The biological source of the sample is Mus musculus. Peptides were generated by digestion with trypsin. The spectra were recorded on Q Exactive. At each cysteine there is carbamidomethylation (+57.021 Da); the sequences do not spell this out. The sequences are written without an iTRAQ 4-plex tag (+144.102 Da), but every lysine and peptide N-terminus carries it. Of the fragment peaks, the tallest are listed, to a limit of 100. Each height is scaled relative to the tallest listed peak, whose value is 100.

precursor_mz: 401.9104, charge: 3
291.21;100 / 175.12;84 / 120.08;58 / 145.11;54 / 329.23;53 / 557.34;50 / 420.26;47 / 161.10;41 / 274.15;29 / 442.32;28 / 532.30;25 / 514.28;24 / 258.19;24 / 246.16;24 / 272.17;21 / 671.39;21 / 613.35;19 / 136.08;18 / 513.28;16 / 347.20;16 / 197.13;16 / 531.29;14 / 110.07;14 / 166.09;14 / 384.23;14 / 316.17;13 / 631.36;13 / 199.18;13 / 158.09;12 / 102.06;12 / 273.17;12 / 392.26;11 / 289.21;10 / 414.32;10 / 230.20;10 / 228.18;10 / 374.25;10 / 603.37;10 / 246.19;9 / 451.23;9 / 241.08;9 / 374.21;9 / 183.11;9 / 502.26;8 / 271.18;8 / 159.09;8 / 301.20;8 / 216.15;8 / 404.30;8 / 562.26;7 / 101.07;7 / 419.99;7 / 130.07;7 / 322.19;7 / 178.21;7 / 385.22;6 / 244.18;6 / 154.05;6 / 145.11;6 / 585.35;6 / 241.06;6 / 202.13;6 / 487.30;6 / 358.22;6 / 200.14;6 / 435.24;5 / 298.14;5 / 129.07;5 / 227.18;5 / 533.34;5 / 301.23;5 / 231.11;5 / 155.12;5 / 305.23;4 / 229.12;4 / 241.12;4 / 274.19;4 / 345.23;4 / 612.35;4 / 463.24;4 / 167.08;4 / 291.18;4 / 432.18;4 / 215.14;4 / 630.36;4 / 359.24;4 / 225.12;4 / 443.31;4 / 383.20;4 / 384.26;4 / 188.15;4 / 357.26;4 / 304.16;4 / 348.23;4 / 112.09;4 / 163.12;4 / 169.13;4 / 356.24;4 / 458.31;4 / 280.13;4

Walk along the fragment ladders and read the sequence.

For the precursor at m/z 401.9104 in charge state 3+, the neutral mass is 1202.709 Da.

In the y series, reading runs from the C-terminus and begins at water plus a proton (19.018):
y1 291.21: +272.19 = K(+144.10)
y2 420.26: +129.05 = E
y3 533.34: +113.08 = L/I
From the end of the y ladder to the whole peptide (MH+): 670.38 = residues left unassigned

b series, read from the N-terminus, beginning at a proton (1.007):
b1 258.19: +257.18 = L/I with the terminal +144.10
b2 329.23: +71.04 = A
b3 442.32: +113.09 = L/I
b4 557.34: +115.02 = D
b5 671.39: +114.05 = N
From the last b ion up to MH+ less water: 514.32 = residues left unassigned

This spectrum was matched to LAIDNLEK, which has a computed mass of 1202.711 Da. Note that the steps do not separate L from I.

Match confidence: 99%
Explained peaks: 291.21 = y(1) | 420.26 = y(2) | 533.34 = y(3) | 258.19 = b(1) | 329.23 = b(2) | 442.32 = b(3) | 557.34 = b(4) | 671.39 = b(5) | 274.19 = y(1)-NH3 | 630.36 = y(4)-NH3 | 230.20 = a(1) | 301.23 = a(2) | 414.32 = a(3) | 102.06 = imm E | 145.11 = whole tag